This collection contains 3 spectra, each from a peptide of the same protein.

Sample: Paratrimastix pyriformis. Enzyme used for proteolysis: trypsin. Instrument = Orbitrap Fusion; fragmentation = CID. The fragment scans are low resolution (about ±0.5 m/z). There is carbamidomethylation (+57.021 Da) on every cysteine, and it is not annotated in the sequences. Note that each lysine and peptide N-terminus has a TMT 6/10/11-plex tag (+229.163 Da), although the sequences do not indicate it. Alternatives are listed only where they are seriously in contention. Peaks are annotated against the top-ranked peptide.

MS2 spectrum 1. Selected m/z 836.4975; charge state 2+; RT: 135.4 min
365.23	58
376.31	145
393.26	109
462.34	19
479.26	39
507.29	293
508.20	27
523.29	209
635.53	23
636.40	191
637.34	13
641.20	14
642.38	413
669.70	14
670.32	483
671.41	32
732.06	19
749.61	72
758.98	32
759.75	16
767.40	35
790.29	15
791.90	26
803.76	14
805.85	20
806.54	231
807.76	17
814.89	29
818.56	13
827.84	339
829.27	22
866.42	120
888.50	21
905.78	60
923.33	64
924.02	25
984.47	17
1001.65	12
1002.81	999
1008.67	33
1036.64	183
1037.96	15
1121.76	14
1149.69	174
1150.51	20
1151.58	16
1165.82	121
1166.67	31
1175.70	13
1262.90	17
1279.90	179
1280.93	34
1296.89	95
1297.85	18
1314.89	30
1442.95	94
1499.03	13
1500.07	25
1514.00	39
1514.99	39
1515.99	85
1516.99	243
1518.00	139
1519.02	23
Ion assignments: {"y_1": 376.31, "y_2": 523.29, "y_3": 636.40, "y_4": 749.61, "y_5": 806.54, "y_6": 905.78, "y_7": 1002.81, "y_8": 1165.82, "y_9": 1279.90, "b_1": 393.26, "b_2": 507.29, "b_3": 670.32, "b_4": 767.40, "b_5": 866.42, "b_6": 923.33, "b_7": 1036.64, "b_8": 1149.69, "b_9": 1296.89, "y_6-NH3": 888.50, "a_1": 365.23, "a_2": 479.26, "a_3": 642.38, "a_7": 1008.67, "prec-H2O 2+": 827.84, "b_2 isotope": 508.20, "y_3 isotope": 637.34, "b_3 isotope": 671.41, "b_8 isotope": 1150.51, "y_8 isotope": 1166.67, "y_9 isotope": 1280.93, "b_9 isotope": 1297.85}
Likeliest peptide: YNYPVGLLFK, 0.99

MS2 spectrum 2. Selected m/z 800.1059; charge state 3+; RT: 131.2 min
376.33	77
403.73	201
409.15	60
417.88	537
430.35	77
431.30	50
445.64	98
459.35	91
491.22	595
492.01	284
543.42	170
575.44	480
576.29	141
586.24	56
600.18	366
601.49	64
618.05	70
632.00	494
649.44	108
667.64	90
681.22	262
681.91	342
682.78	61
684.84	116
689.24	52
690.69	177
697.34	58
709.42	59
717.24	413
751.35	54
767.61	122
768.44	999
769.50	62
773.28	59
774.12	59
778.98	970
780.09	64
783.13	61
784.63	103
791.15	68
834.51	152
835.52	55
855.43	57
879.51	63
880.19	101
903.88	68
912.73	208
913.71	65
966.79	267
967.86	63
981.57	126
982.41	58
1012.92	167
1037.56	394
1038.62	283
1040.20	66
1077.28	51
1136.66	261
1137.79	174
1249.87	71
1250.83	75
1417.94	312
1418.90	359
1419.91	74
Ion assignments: {"y_5": 575.44, "y_6": 690.69, "y_8": 966.79, "y_9": 1037.56, "y_10": 1136.66, "y_11": 1249.87, "y_13": 1417.94, "y_13 2+": 709.42, "y_14 2+": 783.13, "b_2": 430.35, "b_3": 543.42, "b_4": 600.18, "b_5": 697.34, "b_6": 834.51, "b_6 2+": 417.88, "b_7": 981.57, "b_7 2+": 491.22, "b_10 2+": 632.00, "b_11 2+": 681.22, "b_12 2+": 717.24, "b_15 2+": 912.73, "b_17 2+": 1012.92, "y_14-H2O 2+": 774.12, "y_5 isotope": 576.29, "b_6 isotope": 835.52, "y_8 isotope": 967.86, "b_7 isotope": 982.41, "y_9 isotope": 1038.62, "y_10 isotope": 1137.79}
Likeliest peptide: AEIGPHM[+15.9949]PALVAYIDSLSIR, 0.99

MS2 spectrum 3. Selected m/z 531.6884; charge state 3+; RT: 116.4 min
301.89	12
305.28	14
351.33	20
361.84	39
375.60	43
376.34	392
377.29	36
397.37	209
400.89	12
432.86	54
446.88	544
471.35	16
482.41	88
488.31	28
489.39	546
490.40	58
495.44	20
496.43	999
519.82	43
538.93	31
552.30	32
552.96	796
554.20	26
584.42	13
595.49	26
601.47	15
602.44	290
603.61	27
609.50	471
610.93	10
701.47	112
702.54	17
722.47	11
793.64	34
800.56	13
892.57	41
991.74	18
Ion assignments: {"y_1": 376.34, "y_2": 489.39, "y_3": 602.44, "y_4": 701.47, "y_4 2+": 351.33, "y_5": 800.56, "b_4": 722.47, "b_4 2+": 361.84, "b_5": 793.64, "b_5 2+": 397.37, "b_6": 892.57, "b_6 2+": 446.88, "b_7": 991.74, "b_7 2+": 496.43, "b_8 2+": 552.96, "b_9 2+ or b_3": 609.50, "y_1 isotope": 377.29, "y_2 isotope": 490.40, "y_3 isotope": 603.61, "y_4 isotope": 702.54}
Likeliest peptide: LHELAVVLIK, 0.99

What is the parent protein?
glutamine--tRNA ligase (PAPYR_2615, A0ABQ8URK0).

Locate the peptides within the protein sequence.
AEIGPHMPALVAYIDSLSIR (36-55), YNYPVGLLFK (116-125), LHELAVVLIK (319-328).

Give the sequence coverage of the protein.
A total of 40 of 764 residues (5%).